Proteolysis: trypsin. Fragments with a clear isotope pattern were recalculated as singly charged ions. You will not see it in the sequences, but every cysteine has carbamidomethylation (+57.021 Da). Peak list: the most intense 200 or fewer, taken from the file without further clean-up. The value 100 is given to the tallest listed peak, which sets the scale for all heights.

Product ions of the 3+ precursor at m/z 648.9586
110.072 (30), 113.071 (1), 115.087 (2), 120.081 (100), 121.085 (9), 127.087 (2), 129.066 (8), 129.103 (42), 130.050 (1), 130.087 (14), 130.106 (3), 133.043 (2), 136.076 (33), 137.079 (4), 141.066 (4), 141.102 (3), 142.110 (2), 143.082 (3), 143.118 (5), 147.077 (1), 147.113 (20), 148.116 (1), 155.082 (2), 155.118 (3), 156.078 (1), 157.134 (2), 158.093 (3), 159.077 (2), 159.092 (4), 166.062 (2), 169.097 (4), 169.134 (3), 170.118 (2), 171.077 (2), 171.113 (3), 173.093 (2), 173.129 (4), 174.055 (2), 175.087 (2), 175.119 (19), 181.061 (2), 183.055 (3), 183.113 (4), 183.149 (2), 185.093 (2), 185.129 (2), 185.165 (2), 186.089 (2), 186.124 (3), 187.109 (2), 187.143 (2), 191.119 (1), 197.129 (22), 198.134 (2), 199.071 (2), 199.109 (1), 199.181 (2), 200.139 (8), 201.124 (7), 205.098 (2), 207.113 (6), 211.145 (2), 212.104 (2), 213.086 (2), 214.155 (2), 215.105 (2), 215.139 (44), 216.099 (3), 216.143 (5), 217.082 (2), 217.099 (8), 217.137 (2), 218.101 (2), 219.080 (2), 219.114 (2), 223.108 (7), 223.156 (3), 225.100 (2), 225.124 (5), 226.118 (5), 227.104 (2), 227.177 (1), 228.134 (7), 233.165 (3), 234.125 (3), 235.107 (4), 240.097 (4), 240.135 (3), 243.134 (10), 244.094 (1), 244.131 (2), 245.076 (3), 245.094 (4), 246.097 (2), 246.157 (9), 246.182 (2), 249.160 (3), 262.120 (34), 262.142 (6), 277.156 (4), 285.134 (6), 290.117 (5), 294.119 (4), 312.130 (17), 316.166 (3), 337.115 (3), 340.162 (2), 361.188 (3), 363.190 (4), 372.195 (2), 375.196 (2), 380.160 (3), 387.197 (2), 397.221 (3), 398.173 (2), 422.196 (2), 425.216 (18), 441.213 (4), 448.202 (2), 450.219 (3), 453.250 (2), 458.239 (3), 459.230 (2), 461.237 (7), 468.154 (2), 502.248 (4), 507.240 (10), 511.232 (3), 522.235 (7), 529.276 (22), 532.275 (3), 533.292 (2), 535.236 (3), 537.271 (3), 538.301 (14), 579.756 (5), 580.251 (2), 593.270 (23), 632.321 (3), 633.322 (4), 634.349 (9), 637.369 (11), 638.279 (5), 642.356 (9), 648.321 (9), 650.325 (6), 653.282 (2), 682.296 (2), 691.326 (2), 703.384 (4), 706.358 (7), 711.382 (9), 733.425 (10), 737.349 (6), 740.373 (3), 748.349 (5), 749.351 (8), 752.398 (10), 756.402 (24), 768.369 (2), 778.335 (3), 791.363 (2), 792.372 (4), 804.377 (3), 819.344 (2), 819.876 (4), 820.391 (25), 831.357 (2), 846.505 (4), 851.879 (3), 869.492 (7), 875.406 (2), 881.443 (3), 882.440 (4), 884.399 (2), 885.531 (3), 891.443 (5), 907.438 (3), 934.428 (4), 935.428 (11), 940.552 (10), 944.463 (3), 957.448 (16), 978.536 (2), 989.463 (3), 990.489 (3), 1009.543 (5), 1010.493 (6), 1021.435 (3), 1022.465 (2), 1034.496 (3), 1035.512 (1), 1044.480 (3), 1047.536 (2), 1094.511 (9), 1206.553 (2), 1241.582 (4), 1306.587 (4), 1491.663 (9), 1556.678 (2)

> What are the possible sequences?
ELFSYFHHM(+15.99)VMGSTDK 99%

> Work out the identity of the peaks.
147.113: y1, 262.142: y2, 363.190: y3, 450.219: y4, 507.240: y5, 638.279: y6, 737.349: y7, 884.399: y8, 1021.435: y9, 511.232: y9^2+, 579.756: y10^2+, 653.282: y11^2+, 778.335: y13^2+, 851.879: y14^2+, 243.134: b2, 129.103: y1-H2O, 130.087: y1-NH3, 244.131: y2-H2O, 173.093: y3-H2O^2+, 217.099: y4-NH3^2+, 820.391: y8-CH4SO, 957.448: y9-CH4SO, 1094.511: y10-CH4SO, 1491.663: y13-CH4SO, 819.876: y14-CH4SO^2+, 225.124: b2-H2O, 372.195: b3-H2O, 459.230: b4-H2O, 522.235: b8-H2O^2+, 215.139: a2, 380.160: internal FSY-H2O, 398.173: internal FSY, 422.196: internal FHH, 448.202: internal YFH, 110.072: imm(H), 120.081: imm(F), 136.076: imm(Y), 121.085: imm(F) isotope, 130.106: y1-H2O isotope, 137.079: imm(Y) isotope, 148.116: y1 isotope, 216.143: a2 isotope

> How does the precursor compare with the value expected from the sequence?
With a calculated m/z of 648.9588, the error comes to -0.3 ppm.